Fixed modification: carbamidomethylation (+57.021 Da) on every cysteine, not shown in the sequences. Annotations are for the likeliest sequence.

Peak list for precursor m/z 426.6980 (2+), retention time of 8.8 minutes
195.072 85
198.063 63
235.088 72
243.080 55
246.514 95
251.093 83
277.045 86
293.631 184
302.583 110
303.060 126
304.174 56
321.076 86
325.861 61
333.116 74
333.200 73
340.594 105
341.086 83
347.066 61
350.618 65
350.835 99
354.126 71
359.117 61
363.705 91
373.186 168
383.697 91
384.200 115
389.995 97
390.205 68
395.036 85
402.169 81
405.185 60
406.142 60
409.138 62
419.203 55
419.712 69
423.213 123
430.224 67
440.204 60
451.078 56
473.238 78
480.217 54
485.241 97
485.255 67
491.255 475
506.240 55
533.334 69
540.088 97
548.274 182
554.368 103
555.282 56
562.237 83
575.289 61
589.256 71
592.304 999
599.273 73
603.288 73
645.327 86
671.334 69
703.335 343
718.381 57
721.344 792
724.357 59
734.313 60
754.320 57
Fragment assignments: 390.205 is y3 +SQR | 491.255 is y4 +T | 592.304 is y5 +T | 721.344 is y6 +E | 373.186 is y3-NH3 | 473.238 is y4-H2O | 575.289 is y5-NH3 | 703.335 is y6-H2O | 243.080 is b2-H2O
Candidate peptides:
* METTSQR (0.98)
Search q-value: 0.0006
Taxon: Caulobacter vibrioides
Measured neutral mass: 851.381 Da
Residues the ladder does not order: S5-R7

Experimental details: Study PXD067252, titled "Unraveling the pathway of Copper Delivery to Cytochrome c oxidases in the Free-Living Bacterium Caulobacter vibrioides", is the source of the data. Origin (species): Caulobacter vibrioides NA1000. Experimental condition: strain: NA1000; material: whole cells. Protease: trypsin. Mass spectrometer used: timsTOF Pro.